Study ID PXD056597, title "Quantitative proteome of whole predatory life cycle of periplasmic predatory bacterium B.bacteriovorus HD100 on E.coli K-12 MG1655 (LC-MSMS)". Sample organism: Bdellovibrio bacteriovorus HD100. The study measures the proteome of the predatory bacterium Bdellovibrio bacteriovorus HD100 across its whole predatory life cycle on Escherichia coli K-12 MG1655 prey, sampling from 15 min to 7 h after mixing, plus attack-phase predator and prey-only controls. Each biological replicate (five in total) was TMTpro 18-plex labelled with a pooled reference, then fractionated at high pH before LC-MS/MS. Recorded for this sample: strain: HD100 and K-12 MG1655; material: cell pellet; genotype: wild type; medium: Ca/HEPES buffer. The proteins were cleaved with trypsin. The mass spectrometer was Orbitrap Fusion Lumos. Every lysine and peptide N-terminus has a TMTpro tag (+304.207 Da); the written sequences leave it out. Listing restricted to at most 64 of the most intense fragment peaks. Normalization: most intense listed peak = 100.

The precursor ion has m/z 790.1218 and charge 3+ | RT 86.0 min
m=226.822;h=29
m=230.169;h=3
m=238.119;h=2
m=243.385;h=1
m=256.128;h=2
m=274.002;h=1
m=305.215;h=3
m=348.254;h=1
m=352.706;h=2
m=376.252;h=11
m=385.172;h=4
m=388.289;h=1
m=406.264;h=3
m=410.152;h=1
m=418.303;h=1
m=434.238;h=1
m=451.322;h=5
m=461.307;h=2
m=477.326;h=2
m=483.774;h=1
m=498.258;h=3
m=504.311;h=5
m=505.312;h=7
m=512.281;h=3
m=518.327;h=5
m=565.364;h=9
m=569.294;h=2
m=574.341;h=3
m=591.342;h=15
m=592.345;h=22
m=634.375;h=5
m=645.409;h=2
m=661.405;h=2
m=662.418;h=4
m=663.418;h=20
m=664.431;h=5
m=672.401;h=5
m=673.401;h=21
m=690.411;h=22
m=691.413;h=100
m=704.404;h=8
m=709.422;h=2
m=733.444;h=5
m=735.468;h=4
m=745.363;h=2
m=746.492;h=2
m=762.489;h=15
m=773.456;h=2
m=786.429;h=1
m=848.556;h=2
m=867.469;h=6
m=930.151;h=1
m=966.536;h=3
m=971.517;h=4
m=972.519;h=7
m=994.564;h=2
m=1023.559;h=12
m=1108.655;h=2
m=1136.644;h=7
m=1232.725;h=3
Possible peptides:
- NVWYVGIPSAELAVNK | 0.50
- NVWYVGLPSAELAVNK | 0.50
Neutral mass: 2367.344 Da
Interpreted peaks under the best match: 451.322 y1 | 565.364 y2 | 664.431 y3 | 735.468 y4 | 848.556 y5 | 1232.725 y9 | 673.401 y10²⁺ | 518.327 b2 | 704.404 b3 | 867.469 b4 | 966.536 b5 | 1023.559 b6 | 1136.644 b7 | 1108.655 a7 | 238.119 internal PSA-H2O | 256.128 internal PSA | 385.172 internal PSAE | 498.258 internal PSAEL | 569.294 internal PSAELA | 305.215 whole tag